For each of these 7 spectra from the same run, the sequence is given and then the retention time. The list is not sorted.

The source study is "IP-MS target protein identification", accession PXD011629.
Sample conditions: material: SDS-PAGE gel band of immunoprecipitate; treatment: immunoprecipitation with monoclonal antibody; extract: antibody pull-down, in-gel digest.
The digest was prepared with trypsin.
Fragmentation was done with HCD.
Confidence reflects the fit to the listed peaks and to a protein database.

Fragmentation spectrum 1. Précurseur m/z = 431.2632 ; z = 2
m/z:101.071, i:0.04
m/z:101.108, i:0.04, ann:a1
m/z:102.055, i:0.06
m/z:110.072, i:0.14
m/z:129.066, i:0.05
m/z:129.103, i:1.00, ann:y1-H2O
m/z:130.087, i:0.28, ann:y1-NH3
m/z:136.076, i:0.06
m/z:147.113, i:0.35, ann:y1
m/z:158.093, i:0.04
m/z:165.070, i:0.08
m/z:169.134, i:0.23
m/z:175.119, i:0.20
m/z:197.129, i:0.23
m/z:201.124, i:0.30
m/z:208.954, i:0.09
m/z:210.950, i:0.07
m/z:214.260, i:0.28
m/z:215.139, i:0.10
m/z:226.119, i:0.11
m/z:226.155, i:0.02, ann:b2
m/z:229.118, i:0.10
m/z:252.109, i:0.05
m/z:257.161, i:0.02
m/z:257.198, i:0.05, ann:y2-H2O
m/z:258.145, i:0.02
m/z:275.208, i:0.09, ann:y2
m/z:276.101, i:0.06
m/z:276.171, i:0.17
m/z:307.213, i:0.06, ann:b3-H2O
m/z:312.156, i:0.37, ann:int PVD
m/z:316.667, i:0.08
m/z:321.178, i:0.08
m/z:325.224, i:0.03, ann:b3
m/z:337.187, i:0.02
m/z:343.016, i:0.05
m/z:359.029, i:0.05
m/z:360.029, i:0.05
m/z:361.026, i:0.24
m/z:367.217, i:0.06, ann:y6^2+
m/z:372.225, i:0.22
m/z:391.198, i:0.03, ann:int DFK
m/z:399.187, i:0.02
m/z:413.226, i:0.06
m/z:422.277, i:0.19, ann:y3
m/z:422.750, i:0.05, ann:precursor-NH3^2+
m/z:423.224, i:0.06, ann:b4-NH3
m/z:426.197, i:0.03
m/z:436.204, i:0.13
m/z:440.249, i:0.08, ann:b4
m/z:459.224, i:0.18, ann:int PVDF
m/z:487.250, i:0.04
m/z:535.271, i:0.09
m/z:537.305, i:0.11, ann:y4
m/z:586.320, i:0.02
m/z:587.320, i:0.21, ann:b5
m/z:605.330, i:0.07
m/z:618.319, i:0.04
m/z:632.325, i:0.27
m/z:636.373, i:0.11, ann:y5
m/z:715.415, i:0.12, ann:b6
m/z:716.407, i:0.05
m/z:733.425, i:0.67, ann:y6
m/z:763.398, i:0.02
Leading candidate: KPVDFKK, 0.99
tR = 22.6 min

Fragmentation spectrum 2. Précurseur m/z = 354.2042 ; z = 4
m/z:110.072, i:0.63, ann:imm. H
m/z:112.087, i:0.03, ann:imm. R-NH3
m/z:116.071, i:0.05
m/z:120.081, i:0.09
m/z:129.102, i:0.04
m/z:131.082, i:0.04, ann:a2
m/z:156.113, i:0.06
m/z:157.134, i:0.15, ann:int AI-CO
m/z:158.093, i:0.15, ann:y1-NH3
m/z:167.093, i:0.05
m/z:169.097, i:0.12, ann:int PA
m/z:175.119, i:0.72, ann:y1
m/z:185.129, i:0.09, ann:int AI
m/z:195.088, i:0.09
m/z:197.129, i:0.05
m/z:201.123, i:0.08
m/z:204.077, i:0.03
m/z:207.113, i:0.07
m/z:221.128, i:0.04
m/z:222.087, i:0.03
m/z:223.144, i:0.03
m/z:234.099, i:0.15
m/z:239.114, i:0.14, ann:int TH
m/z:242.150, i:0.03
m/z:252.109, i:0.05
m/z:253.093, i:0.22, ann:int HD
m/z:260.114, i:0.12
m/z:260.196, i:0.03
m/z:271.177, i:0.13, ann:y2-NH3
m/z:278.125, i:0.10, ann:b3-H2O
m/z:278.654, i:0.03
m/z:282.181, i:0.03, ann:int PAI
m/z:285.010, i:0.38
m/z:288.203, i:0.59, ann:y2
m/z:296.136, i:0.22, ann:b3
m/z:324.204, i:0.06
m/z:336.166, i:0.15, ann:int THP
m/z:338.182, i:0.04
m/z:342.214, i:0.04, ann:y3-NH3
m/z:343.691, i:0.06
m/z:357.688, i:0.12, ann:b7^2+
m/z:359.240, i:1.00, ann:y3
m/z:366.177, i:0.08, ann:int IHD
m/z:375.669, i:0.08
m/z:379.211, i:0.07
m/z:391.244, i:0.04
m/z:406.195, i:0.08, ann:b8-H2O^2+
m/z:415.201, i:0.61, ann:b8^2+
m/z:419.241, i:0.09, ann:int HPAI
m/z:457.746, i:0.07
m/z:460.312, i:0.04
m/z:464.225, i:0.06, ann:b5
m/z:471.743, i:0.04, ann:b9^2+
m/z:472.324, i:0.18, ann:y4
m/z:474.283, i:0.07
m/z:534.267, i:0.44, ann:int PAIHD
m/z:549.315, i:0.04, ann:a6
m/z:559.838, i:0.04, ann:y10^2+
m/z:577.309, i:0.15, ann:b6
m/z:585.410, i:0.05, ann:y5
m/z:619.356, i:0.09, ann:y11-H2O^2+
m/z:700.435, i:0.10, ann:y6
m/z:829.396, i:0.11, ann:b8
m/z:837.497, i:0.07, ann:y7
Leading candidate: GTHPAIHDILALR, 0.99
tR = 43.0 min

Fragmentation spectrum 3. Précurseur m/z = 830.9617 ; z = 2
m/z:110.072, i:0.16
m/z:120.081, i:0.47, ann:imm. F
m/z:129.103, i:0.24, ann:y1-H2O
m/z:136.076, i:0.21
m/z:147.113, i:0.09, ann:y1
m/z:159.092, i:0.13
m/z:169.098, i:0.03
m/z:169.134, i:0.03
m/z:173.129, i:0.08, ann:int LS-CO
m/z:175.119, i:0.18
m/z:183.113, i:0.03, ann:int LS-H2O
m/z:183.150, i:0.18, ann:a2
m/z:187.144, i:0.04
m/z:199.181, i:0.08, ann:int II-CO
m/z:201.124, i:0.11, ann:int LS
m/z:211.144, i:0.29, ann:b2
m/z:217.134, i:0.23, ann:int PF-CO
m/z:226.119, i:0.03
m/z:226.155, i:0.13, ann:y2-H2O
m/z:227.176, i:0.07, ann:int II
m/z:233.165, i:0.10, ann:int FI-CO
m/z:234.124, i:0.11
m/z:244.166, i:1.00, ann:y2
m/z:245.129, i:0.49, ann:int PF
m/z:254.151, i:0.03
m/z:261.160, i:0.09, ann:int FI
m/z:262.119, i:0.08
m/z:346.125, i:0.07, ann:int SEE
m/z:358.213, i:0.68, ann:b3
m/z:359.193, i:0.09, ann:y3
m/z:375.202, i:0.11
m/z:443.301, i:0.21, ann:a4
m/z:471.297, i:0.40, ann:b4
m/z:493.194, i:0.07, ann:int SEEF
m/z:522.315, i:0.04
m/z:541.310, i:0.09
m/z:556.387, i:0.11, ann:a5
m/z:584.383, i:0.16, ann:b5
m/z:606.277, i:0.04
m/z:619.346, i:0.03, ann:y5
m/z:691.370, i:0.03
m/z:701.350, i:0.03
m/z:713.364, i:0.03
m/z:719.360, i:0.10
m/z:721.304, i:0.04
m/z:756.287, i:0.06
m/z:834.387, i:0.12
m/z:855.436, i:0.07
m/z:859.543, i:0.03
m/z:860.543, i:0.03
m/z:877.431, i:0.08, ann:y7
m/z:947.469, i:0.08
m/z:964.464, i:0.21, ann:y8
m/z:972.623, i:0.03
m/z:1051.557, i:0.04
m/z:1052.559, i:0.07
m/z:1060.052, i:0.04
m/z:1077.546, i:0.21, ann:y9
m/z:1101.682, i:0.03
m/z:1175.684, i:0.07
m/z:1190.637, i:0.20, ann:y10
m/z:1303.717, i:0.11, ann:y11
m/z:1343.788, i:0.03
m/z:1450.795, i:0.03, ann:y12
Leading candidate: IPFIILSEEFIDPK, 0.99
tR = 65.4 min

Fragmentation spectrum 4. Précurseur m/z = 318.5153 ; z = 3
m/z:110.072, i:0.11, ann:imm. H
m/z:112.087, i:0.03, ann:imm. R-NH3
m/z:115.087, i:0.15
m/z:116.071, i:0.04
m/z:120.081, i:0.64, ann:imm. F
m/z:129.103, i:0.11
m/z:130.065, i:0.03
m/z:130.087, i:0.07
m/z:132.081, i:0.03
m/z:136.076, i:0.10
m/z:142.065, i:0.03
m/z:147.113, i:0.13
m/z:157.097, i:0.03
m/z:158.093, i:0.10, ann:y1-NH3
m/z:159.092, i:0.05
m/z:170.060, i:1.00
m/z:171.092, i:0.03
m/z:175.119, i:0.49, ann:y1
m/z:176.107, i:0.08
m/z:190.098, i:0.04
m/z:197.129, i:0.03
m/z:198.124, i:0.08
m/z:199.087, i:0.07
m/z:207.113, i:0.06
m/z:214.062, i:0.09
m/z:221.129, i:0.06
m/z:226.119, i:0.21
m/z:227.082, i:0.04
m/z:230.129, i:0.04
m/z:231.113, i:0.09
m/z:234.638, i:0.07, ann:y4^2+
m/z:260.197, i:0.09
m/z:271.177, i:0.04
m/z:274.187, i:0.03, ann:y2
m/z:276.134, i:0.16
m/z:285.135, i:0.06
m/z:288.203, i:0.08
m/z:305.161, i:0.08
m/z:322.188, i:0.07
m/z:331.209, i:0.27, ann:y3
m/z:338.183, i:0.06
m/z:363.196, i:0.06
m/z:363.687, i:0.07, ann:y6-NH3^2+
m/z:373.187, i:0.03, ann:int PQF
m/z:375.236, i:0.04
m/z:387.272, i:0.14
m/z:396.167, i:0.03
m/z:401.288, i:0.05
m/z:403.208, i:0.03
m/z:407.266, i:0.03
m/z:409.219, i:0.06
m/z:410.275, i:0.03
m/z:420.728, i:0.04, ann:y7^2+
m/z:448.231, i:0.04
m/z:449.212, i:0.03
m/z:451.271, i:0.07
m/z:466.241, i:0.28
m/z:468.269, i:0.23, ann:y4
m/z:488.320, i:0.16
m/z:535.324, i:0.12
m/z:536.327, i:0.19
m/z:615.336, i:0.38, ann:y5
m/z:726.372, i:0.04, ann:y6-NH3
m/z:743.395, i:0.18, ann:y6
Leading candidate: LPQFHGVR, 0.99
tR = 34.9 min

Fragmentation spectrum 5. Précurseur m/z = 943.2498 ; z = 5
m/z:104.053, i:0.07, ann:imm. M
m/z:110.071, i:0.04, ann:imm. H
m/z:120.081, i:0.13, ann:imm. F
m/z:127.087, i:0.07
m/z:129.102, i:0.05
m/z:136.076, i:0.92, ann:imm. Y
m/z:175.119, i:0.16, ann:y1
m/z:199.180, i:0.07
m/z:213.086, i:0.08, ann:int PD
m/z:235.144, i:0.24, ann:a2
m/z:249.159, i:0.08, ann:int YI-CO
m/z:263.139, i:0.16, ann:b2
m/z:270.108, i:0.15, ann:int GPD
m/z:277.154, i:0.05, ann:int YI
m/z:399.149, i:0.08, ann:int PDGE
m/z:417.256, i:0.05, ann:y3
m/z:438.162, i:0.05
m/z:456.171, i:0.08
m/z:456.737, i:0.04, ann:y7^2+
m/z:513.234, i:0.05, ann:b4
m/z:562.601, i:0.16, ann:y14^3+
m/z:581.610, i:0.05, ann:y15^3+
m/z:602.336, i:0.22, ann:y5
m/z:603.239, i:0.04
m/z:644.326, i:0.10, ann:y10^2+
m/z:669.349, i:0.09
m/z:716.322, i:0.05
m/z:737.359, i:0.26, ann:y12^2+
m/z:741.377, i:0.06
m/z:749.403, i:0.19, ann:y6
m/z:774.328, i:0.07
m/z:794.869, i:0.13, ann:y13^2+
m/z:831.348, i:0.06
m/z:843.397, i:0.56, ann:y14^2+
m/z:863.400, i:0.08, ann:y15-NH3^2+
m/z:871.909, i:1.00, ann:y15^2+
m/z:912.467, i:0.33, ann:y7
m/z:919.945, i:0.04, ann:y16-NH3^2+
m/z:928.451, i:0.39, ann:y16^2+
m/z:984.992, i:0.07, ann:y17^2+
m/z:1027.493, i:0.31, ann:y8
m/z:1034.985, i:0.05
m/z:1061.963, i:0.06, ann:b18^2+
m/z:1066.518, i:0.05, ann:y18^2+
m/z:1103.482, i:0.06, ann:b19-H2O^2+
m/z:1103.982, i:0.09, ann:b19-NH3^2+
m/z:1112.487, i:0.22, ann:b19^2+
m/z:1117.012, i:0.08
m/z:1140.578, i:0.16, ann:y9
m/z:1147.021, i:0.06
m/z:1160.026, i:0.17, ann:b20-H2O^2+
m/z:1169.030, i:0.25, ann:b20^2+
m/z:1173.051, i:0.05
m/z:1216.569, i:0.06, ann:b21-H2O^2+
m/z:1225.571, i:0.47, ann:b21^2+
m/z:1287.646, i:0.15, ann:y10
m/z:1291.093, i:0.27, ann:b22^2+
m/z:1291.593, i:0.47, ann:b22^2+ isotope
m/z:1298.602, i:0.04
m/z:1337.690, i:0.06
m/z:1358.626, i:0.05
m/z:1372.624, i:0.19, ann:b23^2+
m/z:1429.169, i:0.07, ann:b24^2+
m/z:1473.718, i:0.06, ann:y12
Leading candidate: VYYSPGPKDEDEDYIVDHTIIMYLIGPDGEFLDYFGQNKR, 0.99
tR = 67.0 min

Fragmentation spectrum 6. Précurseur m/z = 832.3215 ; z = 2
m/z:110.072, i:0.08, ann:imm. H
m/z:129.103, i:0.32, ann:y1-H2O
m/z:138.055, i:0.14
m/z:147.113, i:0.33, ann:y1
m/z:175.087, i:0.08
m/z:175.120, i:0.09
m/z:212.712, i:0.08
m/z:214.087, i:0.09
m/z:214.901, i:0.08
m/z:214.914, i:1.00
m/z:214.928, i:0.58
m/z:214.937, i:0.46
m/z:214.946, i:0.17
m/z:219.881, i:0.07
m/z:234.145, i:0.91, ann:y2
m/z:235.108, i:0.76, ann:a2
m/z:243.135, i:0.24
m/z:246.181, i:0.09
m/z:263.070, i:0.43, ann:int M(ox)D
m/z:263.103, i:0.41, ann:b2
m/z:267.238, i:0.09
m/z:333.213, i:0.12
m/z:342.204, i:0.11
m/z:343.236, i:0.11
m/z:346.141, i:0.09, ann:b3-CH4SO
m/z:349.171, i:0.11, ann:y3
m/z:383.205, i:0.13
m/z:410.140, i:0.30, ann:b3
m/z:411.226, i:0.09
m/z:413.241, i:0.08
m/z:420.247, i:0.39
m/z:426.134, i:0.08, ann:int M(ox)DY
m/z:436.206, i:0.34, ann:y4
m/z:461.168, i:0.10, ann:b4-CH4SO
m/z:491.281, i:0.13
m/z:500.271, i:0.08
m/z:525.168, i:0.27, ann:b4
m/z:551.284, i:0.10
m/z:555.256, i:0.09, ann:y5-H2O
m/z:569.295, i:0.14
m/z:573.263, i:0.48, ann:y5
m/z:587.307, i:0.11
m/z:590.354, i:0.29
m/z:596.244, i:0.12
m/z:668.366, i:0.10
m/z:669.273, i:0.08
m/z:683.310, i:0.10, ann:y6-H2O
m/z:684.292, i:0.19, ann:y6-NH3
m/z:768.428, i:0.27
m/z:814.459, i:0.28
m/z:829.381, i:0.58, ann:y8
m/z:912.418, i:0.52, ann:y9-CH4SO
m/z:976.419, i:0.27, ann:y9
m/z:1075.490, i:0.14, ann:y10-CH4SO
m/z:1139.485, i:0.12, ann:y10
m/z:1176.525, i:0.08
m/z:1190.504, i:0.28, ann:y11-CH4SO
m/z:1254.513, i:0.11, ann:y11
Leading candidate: DFM(ox)DYM(ox)GAQHSDSK, 0.99
tR = 28.9 min

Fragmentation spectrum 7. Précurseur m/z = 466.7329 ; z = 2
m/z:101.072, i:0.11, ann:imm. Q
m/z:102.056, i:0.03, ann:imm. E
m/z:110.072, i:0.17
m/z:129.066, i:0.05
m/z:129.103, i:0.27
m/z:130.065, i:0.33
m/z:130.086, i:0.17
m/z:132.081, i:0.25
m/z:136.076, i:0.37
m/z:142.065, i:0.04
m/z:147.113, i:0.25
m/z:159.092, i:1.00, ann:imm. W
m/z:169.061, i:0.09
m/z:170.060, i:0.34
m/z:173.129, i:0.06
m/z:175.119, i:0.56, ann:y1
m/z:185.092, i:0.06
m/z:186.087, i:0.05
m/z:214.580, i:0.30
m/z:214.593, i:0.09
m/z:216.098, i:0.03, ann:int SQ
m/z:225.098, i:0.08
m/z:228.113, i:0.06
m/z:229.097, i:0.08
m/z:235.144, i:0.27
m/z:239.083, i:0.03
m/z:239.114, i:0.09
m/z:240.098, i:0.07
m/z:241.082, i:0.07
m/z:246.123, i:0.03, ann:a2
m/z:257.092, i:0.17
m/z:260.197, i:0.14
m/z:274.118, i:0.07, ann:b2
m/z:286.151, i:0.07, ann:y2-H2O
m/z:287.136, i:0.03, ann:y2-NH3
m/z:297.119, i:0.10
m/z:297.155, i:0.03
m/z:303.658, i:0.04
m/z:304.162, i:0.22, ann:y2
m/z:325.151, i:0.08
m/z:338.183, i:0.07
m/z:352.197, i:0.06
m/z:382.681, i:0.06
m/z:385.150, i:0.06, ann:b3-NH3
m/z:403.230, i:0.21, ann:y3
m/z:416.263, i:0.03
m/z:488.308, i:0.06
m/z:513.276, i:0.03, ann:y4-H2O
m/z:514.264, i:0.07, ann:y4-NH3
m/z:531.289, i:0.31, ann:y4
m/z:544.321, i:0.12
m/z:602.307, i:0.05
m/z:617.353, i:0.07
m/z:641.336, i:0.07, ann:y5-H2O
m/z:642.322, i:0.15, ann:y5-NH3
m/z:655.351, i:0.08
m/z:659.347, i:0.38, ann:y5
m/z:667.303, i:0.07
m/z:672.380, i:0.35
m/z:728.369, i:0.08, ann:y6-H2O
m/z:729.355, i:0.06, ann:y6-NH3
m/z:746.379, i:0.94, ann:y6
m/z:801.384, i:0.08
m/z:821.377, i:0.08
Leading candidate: WSQQVER, 0.99
tR = 27.5 min